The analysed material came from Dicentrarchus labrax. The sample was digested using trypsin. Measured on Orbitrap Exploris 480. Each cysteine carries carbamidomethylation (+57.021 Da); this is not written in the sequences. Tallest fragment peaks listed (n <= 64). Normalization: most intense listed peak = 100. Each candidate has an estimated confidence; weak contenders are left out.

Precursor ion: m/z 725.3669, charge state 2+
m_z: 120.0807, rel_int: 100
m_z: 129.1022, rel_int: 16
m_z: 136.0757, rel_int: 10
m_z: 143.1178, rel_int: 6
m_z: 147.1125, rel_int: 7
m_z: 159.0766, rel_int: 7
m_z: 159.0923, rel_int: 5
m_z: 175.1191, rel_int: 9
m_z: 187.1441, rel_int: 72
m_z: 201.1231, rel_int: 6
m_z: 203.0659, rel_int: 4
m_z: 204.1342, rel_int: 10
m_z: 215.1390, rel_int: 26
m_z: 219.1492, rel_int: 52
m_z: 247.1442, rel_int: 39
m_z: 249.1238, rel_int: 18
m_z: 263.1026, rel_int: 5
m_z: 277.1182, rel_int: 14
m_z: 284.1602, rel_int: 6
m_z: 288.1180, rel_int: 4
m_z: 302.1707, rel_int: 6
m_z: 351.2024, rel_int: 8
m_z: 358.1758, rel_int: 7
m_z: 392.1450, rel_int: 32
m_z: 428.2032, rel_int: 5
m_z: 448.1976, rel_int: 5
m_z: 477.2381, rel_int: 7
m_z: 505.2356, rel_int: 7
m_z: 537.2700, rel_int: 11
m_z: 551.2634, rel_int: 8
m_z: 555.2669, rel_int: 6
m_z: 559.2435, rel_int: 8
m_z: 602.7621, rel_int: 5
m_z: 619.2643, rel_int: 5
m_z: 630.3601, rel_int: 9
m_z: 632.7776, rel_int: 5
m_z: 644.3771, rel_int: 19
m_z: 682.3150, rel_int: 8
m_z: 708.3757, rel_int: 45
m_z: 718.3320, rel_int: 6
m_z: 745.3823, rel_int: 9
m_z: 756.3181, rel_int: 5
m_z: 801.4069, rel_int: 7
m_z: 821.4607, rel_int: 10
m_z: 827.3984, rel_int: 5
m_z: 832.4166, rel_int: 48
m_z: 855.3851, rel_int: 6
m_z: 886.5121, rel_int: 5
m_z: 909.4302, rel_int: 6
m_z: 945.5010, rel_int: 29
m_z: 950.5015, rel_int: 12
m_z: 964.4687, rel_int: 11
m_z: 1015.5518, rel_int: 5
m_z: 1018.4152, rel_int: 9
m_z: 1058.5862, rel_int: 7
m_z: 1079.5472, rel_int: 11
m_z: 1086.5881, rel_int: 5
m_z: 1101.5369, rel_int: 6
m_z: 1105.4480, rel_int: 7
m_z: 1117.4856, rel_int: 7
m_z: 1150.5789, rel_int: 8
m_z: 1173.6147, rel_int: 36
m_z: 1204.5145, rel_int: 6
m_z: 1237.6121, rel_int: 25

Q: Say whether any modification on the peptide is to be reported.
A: No modifications to list.

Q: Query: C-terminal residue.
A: Arginine [R].

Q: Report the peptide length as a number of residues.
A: Residues: 12.

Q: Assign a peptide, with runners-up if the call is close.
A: FEDLLSDELNVR, very strong, 99%

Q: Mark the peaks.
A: 120.0807 imm F, 175.1191 y1, 249.1238 a2, 277.1182 b2, 392.1450 b3, 630.3601 y5, 745.3823 y6, 832.4166 y7, 945.5010 y8, 1058.5862 y9, 1173.6147 y10

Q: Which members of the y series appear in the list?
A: y1, y5, y6, y7, y8, y9 and y10.

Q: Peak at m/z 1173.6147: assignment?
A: The signal at m/z 1173.6147 is annotated y10: the last 10 residues (DLLSDELNVR), charge 1+.